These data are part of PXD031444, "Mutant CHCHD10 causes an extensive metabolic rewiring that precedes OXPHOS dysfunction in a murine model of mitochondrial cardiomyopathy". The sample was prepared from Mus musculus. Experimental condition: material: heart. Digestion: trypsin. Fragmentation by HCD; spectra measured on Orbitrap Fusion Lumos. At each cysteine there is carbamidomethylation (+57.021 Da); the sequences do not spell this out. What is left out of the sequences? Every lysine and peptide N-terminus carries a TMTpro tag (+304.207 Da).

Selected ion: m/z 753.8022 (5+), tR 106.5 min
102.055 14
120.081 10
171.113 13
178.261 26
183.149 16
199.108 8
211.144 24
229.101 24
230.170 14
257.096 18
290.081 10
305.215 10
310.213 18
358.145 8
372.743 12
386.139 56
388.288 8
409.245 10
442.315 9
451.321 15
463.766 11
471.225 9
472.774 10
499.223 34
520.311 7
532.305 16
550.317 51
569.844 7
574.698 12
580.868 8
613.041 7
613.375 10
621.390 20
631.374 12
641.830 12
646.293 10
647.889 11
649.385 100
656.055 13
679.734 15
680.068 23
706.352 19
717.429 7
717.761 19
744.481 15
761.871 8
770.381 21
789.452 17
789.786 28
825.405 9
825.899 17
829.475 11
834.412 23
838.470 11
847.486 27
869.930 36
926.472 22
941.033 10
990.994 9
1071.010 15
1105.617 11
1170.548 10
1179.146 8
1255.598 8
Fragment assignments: {"y3 +HKR": 744.481, "y3 2+": 372.743, "y7 2+": 641.830, "y8 2+ +E": 706.352, "y9 2+ +Q": 770.381, "y10 2+ +Q": 834.412, "y11 2+ +A": 869.930, "y12 2+ +L": 926.472, "y13 2+ +E": 990.994, "y14 2+ +C": 1071.010, "y17 2+ +GAA": 1170.548, "y19 2+ +GL": 1255.598, "b3 +SGT": 550.317, "b4 +V": 649.385, "b6 +PT": 847.486, "y9-NH3 2+": 761.871, "y10-H2O 2+": 825.405, "y10-NH3 2+": 825.899, "b3-H2O": 532.305, "b4-H2O": 631.374, "b6-H2O": 829.475, "a4": 621.390, "internal GL": 171.113, "internal PL-CO": 183.149, "internal PT": 199.108, "internal PL": 211.144, "internal CE": 290.081, "internal PLV": 310.213, "internal PTPL": 409.245, "immonium E": 102.055, "cleaved tag": 305.215}
Candidates, best first:
1) SGTVPTPLVVGLGAACELAQQEMEYDHKR - 0.99
PTMs: only the fixed ones
Theoretical neutral mass: 3763.9523 Da
Explained intensity: 55%
Organism: Mus musculus
Neutral mass: 3763.975 Da
Order taken from the database: S1-T3, P5-T6, P7-V10, G11-L12, G13-A15, M23-D26, H27-R29